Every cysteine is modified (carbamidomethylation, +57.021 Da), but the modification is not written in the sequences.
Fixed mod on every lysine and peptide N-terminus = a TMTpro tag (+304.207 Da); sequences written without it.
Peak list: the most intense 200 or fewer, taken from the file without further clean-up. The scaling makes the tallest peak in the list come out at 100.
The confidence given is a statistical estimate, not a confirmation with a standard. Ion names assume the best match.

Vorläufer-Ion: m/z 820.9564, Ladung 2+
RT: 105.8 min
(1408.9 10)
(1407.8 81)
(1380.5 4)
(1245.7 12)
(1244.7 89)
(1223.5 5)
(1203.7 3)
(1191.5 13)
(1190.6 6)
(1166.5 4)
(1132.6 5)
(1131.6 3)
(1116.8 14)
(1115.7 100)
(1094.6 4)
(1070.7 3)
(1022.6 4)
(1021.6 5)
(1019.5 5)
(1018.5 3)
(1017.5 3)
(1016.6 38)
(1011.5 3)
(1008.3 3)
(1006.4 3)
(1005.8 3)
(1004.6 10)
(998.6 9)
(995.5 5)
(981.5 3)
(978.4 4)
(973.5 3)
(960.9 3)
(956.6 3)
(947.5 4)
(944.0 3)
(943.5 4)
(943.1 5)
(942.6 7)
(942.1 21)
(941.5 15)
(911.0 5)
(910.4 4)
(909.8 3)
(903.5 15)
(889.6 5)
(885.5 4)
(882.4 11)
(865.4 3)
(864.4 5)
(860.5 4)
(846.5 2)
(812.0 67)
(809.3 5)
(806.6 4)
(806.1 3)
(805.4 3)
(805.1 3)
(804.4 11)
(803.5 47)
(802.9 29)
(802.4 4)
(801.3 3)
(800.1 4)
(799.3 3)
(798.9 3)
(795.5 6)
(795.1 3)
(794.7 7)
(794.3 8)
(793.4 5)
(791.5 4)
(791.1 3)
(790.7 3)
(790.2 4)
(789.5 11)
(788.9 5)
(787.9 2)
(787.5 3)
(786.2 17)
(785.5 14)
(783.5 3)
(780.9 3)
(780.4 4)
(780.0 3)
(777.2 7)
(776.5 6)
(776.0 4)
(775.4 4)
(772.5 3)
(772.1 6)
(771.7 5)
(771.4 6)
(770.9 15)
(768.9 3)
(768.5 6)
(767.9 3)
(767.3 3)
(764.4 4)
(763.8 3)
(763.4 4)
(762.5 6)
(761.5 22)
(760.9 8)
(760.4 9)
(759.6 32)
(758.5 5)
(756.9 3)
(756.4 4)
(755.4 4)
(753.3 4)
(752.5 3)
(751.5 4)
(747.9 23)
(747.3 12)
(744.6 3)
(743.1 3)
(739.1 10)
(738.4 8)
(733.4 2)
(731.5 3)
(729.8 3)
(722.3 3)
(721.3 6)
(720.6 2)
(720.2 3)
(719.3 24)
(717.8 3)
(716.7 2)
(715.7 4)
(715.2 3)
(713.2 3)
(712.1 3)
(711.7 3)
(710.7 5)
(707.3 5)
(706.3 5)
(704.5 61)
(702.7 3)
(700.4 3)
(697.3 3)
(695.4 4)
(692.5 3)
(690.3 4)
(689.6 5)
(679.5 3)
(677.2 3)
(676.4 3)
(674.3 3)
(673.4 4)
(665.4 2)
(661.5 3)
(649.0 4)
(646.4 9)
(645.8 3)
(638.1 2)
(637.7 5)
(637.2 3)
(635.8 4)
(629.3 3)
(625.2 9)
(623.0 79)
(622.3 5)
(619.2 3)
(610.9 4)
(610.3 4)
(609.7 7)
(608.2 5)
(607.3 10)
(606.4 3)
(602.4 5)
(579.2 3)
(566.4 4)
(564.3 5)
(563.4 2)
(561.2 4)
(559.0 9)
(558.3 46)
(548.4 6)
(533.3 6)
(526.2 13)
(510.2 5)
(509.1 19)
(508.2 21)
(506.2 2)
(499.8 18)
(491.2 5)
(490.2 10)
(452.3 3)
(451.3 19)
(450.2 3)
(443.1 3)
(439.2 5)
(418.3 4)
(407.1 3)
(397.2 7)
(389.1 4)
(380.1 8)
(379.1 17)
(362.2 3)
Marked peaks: y3 +YNT = 397.2, y4 +E = 526.2, y5 +V = 625.2, y6 +L = 738.4, y8 +GS = 882.4, b1 +L = 418.3, b2 +D = 533.3, b3 +L = 646.4, b4 +L = 759.6, b6 +GS = 903.5, b7 +L = 1016.6, b8 +V = 1115.7, b9 +E = 1244.7, b10 +Y = 1407.8, y3-H2O = 379.1, y4-H2O = 508.2, y5-H2O = 607.3, y8-H2O = 864.4, b6-H2O = 885.5, b7-H2O = 998.6, a4 = 731.5, p-H2O++ = 812.0, y5-H2O isotope = 608.2, b4 isotope = 760.4, b7 isotope = 1017.5, b8 isotope = 1116.8, b9 isotope = 1245.7, b10 isotope = 1408.9
Peptide call: LDLLGSLVEYNT
Conf.: 0.99
Chemical formula: C68[13C]7H122N14[15N]2O24
Calculated mass: 1639.8993 Da
Explained intensity: 35%
Backbone bonds with an ion: 9 of 11
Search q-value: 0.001
Organism: Streptomyces formicae
Neutral mass: 1639.898 Da
Termini: one end was not made by the enzyme
Order not fixed by the main ion series: G5-S6, N11-T12

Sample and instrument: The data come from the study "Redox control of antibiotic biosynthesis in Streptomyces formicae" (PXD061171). The sample was obtained from Streptomyces formicae. Sample conditions: material: whole-cell biomass; medium: SFM agar; time: 5 days growth. Digestion was done with trypsin. Measured on Orbitrap Eclipse (CID). Fragment tolerance: 0.5 m/z.